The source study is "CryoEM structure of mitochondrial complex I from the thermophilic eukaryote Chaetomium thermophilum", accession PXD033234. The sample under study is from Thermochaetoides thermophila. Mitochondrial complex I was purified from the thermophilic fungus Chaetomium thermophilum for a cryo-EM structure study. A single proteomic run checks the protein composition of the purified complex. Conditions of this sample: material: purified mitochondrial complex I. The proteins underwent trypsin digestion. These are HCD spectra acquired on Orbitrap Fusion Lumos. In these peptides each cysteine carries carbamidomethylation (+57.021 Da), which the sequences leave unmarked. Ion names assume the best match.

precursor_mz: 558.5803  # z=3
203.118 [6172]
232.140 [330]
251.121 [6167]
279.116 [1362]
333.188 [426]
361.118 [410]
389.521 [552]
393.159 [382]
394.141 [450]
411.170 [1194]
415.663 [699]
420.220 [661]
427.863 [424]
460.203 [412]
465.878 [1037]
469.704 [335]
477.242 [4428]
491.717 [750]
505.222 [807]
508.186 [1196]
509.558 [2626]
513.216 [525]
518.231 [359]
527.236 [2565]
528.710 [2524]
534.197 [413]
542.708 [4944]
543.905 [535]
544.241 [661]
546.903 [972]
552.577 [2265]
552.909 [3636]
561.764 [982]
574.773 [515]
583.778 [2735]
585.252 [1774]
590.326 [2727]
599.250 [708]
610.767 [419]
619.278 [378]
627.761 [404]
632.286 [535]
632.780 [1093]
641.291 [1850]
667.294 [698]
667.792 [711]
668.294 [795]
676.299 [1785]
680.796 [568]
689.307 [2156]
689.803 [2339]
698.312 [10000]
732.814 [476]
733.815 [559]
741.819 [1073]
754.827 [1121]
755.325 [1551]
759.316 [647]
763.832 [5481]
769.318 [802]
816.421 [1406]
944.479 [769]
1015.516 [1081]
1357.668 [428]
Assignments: -
Top candidate: unidentified
Neutral mass: 1672.719 Da